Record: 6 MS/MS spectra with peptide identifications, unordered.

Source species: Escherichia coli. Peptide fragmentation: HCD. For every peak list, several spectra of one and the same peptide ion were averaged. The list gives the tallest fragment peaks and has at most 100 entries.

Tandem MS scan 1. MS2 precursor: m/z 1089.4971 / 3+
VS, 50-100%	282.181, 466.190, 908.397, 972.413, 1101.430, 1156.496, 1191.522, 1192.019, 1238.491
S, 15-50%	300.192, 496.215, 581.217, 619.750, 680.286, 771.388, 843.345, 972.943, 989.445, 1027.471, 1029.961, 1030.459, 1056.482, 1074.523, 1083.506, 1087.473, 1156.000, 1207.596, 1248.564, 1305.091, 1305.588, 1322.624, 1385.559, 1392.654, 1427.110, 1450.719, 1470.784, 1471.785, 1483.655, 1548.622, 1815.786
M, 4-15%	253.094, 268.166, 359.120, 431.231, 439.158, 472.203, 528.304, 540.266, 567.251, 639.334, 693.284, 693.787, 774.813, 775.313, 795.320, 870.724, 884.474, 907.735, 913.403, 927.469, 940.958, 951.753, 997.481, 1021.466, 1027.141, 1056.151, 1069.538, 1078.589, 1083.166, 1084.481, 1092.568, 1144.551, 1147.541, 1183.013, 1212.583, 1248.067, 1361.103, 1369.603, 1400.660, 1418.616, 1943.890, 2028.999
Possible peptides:
1. VSILDEN(deam)IAHDDKPGLYFHEEYVDMC(cam)R (99%)
What each peak is:
mz,ion
466.190,y3 +MC(cam)R
581.217,y4 +D
680.286,y5 +V
843.345,y6 +Y
1101.430,y8 +EE
1238.491,y9 +H
619.750,y9++
1385.559,y10 +F
693.284,y10++
1548.622,y11 +Y
774.813,y11++
1815.786,y14 +PGL
908.397,y14++
1943.890,y15 +K
1029.961,y16++ +D
1087.473,y17++ +D
1156.000,y18++ +H
1191.522,y19++ +A
1248.067,y20++ +I
1305.588,y21++ +N(deam)
1027.471,y25+++
1056.482,y26+++ +S
300.192,b3 +VSI
528.304,b5 +LD
2028.999,b18
1212.583,b21++ +HEE
1183.013,y19-NH3++
1361.103,y22-H2O++
1418.616,y23-H2O++
282.181,b3-H2O
639.334,b6-H2O
1074.523,b19-H2O++
1392.654,b24-NH3++
253.094,HD internal
268.166,PGL internal
431.231,PGLY internal
439.158,AHDD internal
496.215,HDDK internal
693.787,y10++ 13C
775.313,y11++ 13C
1030.459,y16++ 13C
1156.496,y18++ 13C
1192.019,y19++ 13C
1248.564,y20++ 13C

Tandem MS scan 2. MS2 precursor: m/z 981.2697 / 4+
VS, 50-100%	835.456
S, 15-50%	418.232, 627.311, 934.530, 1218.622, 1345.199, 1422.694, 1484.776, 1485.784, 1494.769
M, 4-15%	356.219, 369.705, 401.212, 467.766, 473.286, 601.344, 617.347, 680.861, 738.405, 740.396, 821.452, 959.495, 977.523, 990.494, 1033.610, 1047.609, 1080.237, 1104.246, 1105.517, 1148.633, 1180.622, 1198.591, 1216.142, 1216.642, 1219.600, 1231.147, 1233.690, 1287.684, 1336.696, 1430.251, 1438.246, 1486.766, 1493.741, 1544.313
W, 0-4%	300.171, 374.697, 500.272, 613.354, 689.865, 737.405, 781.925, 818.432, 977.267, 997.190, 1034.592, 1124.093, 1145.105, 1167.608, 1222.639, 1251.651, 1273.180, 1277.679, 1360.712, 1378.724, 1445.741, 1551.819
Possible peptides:
1. VAVTELAHIVDETLAANNLDRSQLDWLVPHQANLR (99%)
What each peak is:
mz,ion
473.286,y4
601.344,y5 +Q
738.405,y6 +H
369.705,y6++
835.456,y7 +P
418.232,y7++
1047.609,y9 +LV
1233.690,y10 +W
617.347,y10++
1145.105,y19++
1180.622,y20++ +A
1216.142,y21++ +A
1080.237,y28+++
500.272,b5
613.354,b6 +L
821.452,b8 +AH
934.530,b9 +I
467.766,b9++
1033.610,b10 +V
1148.633,b11 +D
1277.679,b12 +E
1378.724,b13 +T
689.865,b13++
781.925,b15++ +LA
1231.147,b23++
1287.684,b24++ +L
1345.199,b25++ +D
1438.246,b26++ +W
1494.769,b27++ +L
1544.313,b28++ +V
818.432,y7-NH3
1360.712,b13-H2O
680.861,b13-H2O++
737.405,b14-H2O++
1222.639,b23-NH3++
1336.696,b25-NH3++
1485.784,b27-H2O++
300.171,WL internal
1216.642,y21++ 13C

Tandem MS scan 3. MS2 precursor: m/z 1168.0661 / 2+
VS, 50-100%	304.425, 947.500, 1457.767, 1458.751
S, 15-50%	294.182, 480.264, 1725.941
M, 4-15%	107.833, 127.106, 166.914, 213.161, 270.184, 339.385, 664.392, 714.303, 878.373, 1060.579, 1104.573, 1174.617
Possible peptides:
1. VIGM(ox)ENAM(ox)PWNLPADLAWFK (90%)
What each peak is:
mz,ion
294.182,y2 +FK
480.264,y3 +W
664.392,y5 +LA
947.500,y8 +PAD
1060.579,y9 +L
1174.617,y10 +N
1457.767,y12 +PW
213.161,b2 +VI
270.184,b3 +G
878.373,b8
714.303,b7-NH3
1458.751,y12 13C

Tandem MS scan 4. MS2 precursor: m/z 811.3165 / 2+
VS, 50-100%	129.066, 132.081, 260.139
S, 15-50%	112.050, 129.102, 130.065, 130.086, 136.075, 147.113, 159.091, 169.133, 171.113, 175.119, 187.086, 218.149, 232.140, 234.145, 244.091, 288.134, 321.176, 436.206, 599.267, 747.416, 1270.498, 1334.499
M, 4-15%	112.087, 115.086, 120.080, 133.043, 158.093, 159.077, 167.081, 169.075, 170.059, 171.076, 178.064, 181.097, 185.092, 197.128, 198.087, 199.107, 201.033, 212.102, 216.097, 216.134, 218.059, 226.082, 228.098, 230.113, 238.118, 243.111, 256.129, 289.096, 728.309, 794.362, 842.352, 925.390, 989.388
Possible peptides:
1. TWGC(cam)QM(ox)NEYDSSK (99%)
What each peak is:
mz,ion
147.113,y1 +K
234.145,y2 +S
321.176,y3 +S
436.206,y4 +D
599.267,y5 +Y
728.309,y6 +E
842.352,y7 +N
989.388,y8 +M(ox)
1334.499,y11 +GC(cam)Q
288.134,b2 +TW
129.102,y1-H2O
130.086,y1-NH3
216.134,y2-H2O
925.390,y8-CH4SO
1270.498,y11-CH4SO
260.139,a2
133.043,C(cam) immonium
136.075,Y immonium
159.091,W immonium

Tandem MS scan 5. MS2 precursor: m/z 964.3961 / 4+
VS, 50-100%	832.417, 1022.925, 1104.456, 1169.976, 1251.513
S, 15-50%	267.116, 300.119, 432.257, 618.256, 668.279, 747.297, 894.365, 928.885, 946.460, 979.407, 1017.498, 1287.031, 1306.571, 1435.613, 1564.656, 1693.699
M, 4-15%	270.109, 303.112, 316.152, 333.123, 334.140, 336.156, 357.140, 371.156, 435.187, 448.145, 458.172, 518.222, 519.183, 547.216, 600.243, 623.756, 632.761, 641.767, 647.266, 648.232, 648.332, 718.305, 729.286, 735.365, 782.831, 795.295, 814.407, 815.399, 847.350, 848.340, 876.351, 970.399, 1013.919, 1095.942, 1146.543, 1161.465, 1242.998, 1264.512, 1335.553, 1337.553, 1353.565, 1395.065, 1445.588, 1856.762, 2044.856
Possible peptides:
1. VDTC(cam)AAEFATDTAYMYSTYEEEC(cam)EANPSTDREK (99%)
What each peak is:
mz,ion
432.257,y3 +REK
648.332,y5 +TD
735.365,y6 +S
832.417,y7 +P
946.460,y8 +N
1017.498,y9 +A
1146.543,y10 +E
1306.571,y11 +C(cam)
1435.613,y12 +E
718.305,y12++
1564.656,y13 +E
782.831,y13++
1693.699,y14 +E
847.350,y14++
1856.762,y15 +Y
928.885,y15++
979.407,y16++ +T
2044.856,y17 +S
1022.925,y17++
1104.456,y18++ +Y
1169.976,y19++ +M
1251.513,y20++ +Y
1287.031,y21++ +A
1337.553,y22++ +T
1395.065,y23++ +D
1445.588,y24++ +T
316.152,b3 +VDT
547.216,b5 +C(cam)A
618.256,b6 +A
747.297,b7 +E
894.365,b8 +F
1353.565,b13
814.407,y7-H2O
970.399,y16-H2O++
1013.919,y17-H2O++
1095.942,y18-NH3++
1161.465,y19-NH3++
1242.998,y20-NH3++
458.172,b4-H2O
600.243,b6-H2O
729.286,b7-H2O
876.351,b8-H2O
1264.512,b12-H2O
1335.553,b13-H2O
303.112,C(cam)AA internal
333.123,TC(cam)A internal
336.156,TAY internal
435.187,FATD internal
448.145,DTC(cam)A internal
815.399,y7-H2O 13C

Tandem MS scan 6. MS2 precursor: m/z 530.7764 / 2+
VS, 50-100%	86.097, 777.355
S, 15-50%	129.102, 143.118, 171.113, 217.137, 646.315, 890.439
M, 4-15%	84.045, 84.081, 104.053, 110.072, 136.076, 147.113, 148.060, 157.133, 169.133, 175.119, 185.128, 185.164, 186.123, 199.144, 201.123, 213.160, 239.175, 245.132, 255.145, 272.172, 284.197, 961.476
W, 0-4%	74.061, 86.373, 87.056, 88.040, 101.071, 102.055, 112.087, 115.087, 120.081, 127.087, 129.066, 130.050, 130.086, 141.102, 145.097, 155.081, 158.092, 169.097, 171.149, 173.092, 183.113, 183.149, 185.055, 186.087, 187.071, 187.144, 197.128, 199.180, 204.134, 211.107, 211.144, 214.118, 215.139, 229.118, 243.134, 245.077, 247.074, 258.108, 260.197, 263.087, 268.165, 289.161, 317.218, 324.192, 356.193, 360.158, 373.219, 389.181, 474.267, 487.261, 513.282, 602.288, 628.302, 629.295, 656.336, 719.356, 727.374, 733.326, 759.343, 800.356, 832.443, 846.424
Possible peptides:
1. VAIMDGTTPR (99%)
What each peak is:
mz,ion
175.119,y1 +R
272.172,y2 +P
373.219,y3 +T
474.267,y4 +T
646.315,y6 +DG
777.355,y7 +M
389.181,y7++
890.439,y8 +I
961.476,y9 +A
171.113,b2 +VA
284.197,b3 +I
158.092,y1-NH3
255.145,y2-NH3
356.193,y3-NH3
513.282,y5-H2O
628.302,y6-H2O
629.295,y6-NH3
759.343,y7-H2O
143.118,a2
157.133,AI-CO internal
185.128,AI internal
217.137,IM-CO internal
245.132,IM internal
247.074,MD internal
360.158,IMD internal
74.061,T immonium
86.097,L/I immonium
88.040,D immonium
104.053,M immonium
112.087,R-NH3 immonium